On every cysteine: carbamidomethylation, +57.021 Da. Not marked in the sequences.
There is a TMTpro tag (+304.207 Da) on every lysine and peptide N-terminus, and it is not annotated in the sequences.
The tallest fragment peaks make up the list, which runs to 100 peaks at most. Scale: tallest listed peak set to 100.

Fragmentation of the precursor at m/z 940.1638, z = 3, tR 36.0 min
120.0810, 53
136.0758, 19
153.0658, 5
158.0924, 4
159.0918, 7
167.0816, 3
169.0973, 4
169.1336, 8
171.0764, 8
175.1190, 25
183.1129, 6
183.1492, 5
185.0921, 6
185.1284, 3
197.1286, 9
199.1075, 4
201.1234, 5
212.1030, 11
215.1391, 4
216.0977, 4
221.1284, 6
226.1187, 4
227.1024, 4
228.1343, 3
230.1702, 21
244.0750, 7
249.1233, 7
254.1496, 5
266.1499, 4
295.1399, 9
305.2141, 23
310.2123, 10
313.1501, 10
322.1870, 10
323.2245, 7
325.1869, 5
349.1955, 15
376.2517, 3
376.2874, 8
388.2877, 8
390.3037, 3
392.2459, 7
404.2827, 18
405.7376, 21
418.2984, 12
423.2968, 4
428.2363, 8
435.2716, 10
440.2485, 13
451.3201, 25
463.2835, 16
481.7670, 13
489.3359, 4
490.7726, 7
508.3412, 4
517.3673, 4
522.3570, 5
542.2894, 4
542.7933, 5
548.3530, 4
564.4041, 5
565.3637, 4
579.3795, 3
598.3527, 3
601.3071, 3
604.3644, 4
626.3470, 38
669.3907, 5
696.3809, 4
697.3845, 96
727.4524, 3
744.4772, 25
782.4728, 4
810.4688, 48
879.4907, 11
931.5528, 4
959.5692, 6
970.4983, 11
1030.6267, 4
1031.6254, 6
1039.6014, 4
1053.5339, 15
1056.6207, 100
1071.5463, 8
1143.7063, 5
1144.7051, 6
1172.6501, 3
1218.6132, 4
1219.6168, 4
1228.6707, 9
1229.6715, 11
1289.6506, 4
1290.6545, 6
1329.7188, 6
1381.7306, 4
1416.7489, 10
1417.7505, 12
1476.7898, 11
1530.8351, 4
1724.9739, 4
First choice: SAYALCTFALSTGDPSQPVLLFR, almost certain, 99%
Mods: only the fixed ones
Calculated mass: 2817.4696 Da
Precursor mass error: -0.0 ppm
Share of listed intensity explained: 66%
Bond coverage: 19 of 22
Source protein: Inosine triphosphate pyrophosphatase (Itpa, Q9D892)
Protein's organism: Mus musculus
Stretches of unproven order: G13-D14, S16-Q17, P18-V19
Matched peaks: 175.1190 y1, 322.1870 y2, 435.2716 y3, 548.3530 y4, 744.4772 y6, 959.5692 y8, 1056.6207 y9, 1228.6707 y11, 1329.7188 y12, 1416.7489 y13, 392.2459 b1, 463.2835 b2, 626.3470 b3, 697.3845 b4, 810.4688 b5, 970.4983 b6, 1071.5463 b7, 1218.6132 b8, 1289.6506 b9, 158.0924 y1-NH3, 727.4524 y6-NH3, 1039.6014 y9-NH3, 1053.5339 b7-H2O, 598.3527 a3, 669.3907 a4, 782.4728 a5, 167.0816 PS-H2O internal, 169.1336 PV-CO internal, 183.1129 LS-H2O internal, 185.0921 PS internal, 185.1284 AL internal, 197.1286 PV internal, 201.1234 LS internal, 216.0977 SQ internal, 221.1284 TF-CO internal, 226.1187 QP internal, 249.1233 TF internal, 295.1399 PSQ-H2O internal, 310.2123 PVL internal, 313.1501 PSQ internal, 325.1869 QPV internal, 423.2968 PVLL internal, 120.0810 imm. F, 136.0758 imm. Y, 305.2141 cleaved tag, 1219.6168 b8 M+1, 1229.6715 y11 M+1, 1290.6545 b9 M+1, 1417.7505 y13 M+1

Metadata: The sample material stems from Mus musculus. Sample conditions: strain: C57BL/6J; material: embryonic heart ventricle; time: embryonic day 15.5; multiplexed genotypes: wild type and homozygous Actn2 p.Met228Thr (6 each). The sample was digested using trypsin. Instrument of acquisition: Q Exactive HF.